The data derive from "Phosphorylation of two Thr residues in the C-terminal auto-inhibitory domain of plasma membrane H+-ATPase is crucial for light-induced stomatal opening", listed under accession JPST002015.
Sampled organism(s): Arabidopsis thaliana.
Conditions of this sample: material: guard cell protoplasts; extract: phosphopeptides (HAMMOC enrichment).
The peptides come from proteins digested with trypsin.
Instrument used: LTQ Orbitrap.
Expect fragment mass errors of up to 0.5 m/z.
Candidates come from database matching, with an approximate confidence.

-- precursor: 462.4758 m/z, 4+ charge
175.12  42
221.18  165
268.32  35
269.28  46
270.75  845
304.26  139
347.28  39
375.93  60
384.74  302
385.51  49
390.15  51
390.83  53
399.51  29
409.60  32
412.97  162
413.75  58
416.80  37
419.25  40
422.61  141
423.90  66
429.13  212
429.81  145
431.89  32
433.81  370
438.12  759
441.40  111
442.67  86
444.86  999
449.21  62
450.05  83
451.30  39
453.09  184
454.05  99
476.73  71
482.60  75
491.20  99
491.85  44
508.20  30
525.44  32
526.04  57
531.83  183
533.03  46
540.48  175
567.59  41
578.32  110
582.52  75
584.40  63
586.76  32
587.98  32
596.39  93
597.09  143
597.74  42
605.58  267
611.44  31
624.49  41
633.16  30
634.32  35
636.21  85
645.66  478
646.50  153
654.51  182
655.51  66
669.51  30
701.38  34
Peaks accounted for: 175.12 [y1], 304.26 [y2], 441.40 [y3], 270.75 [y4++], 384.74 [y6++], 442.67 [y7++], 582.52 [b5], 669.51 [b6], 597.09 [b10++], 654.51 [b11++], 605.58 [b11-H3PO4++], 645.66 [b11-H2O++], 540.48 [y4 or b9++], 438.12 [precursor-H3PO4++++]
Call: QRPTVSKS[+79.9663]DLDVHER [medium, 80%]; else QRPTVS[+79.9663]KSDLDVHER [very low, 15%]
The site of the modification is ambiguous.
Source protein: Protein SUPPRESSOR OF K(+) TRANSPORT GROWTH DEFECT 1 (SKD1, Q9ZNT0)
Protein positions: 412-426